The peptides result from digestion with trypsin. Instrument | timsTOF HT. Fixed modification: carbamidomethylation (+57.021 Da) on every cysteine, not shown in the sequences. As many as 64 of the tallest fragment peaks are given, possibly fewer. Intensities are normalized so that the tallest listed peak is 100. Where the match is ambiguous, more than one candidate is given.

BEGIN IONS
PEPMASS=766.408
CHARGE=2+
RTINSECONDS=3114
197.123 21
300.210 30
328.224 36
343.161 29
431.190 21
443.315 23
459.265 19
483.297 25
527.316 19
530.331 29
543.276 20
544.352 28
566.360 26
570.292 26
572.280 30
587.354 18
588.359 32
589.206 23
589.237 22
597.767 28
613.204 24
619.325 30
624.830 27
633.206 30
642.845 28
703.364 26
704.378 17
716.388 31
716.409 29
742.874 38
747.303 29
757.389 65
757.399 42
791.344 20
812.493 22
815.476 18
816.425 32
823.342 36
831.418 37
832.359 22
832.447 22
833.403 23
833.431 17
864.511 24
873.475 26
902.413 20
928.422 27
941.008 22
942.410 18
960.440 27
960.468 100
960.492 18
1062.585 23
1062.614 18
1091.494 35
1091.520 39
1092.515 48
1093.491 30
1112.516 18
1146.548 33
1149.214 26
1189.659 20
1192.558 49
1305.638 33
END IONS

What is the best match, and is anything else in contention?
LLLTMEDEGLIER
Assignment confidence: confident, 99%

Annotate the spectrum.
internal-LLT 328.224, internal-LLTM 459.265, y(4)+ 530.331, y(5)+ 587.354, y(6)+ 716.388, prec-H2O++ 757.399, b(7)+ 816.425, y(7)+ 831.418, y(8)+ 960.468, y(9)+ 1091.494, y(10)+ 1192.558, y(11)+ 1305.638

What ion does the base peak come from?
You are looking at y(8)+ at m/z 960.468, which corresponds to the last 8 residues (EDEGLIER), charge 1+.

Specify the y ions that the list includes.
y4, y5, y6, y7, y8, y9, y10 and y11.